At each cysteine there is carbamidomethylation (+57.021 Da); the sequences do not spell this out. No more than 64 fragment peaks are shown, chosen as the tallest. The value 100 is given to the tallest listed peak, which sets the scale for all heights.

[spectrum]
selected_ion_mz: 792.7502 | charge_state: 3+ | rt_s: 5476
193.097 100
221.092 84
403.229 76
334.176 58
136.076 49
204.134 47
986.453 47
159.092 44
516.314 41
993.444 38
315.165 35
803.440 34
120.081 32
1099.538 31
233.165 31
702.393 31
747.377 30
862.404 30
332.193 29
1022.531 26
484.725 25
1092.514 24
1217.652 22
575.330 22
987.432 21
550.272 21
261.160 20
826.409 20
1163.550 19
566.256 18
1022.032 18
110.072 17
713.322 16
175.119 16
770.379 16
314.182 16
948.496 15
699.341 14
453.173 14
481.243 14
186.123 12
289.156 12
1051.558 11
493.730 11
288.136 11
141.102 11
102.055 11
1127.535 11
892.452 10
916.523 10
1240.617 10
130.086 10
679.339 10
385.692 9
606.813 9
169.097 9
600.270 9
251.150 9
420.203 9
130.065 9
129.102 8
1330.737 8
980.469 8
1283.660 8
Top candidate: unknown
Precursor neutral mass: 2375.229 Da

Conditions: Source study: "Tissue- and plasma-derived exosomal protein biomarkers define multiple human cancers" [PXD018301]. The study covers Homo sapiens and Mus musculus. Sample details: strain: 4T1 (breast cancer cell line); material: exosomes from cell culture supernatant; extract: sequential ultracentrifugation, tryptic digest. The peptides come from proteins digested with trypsin. Fragmentation type: HCD.